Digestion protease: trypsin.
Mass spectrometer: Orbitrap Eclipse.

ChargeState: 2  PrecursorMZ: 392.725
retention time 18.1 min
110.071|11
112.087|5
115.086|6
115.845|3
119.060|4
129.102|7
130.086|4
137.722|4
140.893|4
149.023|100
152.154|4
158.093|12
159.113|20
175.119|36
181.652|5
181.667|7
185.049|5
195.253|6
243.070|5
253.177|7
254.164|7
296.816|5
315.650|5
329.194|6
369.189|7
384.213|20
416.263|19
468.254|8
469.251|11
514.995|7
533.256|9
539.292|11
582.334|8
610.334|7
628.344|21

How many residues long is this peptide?
Peptide length = 7 residues.

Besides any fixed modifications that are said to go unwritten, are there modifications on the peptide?
No, there is none to report.

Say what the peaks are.
| m/z | ion |
|---|---|
| 112.087 | imm. R-NH3 |
| 158.093 | y(1)-NH3 |
| 175.119 | y(1) |
| 254.164 | b(2) |
| 369.189 | b(3) |
| 384.213 | precursor-NH3²⁺ |
| 416.263 | y(4) |
| 468.254 | b(4) |
| 539.292 | b(5) |
| 582.334 | a(6) |
| 610.334 | b(6) |
| 628.344 | y(6) |

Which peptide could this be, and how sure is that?
RPDVAAR
Est. probability: 0.99

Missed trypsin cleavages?
The peptide contains none.

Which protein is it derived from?
DUF2277 domain-containing protein (Rv2828A, I6YAC9), residues 78 to 84.